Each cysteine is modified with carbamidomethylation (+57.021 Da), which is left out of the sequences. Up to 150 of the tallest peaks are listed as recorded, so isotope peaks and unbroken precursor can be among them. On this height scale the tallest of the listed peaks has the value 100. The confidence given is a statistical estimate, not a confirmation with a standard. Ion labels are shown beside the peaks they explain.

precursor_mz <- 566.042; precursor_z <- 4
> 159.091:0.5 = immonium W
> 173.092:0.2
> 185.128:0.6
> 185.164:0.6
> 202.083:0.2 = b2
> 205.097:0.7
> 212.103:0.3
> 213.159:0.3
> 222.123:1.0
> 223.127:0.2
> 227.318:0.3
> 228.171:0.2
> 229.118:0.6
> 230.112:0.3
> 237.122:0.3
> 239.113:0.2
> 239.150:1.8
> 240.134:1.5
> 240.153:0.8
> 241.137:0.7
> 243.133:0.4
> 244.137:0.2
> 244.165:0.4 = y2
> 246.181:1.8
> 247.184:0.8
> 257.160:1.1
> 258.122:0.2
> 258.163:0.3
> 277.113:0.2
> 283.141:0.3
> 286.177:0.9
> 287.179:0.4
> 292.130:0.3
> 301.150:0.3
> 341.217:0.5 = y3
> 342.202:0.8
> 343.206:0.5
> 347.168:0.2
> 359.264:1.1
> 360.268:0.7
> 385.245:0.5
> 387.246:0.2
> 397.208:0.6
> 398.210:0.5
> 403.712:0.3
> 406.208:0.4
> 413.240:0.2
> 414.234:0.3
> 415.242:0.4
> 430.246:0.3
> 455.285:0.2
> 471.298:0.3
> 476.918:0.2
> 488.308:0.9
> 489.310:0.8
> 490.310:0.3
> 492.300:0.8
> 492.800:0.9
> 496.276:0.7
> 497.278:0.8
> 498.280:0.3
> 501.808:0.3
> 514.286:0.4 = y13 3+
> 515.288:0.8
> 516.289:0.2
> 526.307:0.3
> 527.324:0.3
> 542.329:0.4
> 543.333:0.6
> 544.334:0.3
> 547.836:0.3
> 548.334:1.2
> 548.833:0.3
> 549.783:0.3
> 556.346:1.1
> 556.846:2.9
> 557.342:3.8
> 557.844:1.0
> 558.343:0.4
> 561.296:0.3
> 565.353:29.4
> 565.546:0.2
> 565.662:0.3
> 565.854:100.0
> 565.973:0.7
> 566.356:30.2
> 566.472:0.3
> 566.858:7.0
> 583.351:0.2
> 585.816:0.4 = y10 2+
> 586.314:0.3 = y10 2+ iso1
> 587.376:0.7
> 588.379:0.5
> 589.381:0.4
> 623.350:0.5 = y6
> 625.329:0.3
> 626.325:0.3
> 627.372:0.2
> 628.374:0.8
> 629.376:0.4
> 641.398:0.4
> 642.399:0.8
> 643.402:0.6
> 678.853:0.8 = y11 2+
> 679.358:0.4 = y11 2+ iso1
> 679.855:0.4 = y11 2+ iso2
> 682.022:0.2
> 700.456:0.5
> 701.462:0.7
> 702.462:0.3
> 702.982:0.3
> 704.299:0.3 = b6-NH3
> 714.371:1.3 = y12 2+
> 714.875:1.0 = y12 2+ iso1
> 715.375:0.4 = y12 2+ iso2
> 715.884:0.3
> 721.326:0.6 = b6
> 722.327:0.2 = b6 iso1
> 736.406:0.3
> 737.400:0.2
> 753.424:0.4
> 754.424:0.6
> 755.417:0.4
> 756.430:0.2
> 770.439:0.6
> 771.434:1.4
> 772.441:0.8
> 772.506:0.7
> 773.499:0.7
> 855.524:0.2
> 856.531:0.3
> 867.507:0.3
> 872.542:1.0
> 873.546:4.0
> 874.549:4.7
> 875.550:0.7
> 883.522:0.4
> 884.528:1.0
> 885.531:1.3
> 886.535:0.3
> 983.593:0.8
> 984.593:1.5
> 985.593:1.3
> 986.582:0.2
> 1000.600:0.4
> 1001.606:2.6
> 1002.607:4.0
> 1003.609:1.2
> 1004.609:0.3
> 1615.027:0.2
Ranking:
* SNNKNYLAWYQQKPGQPPK, 90%
Mods: none | Theoretical neutral mass: 2260.1389 Da | Bonds covered: 8 of 18 | Precursor neutral mass: 2260.139 Da | Cleavage: one end was not made by the enzyme

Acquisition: Sample conditions: material: plasma. The protein sample was treated with trypsin for digestion. The fragmentation method was HCD.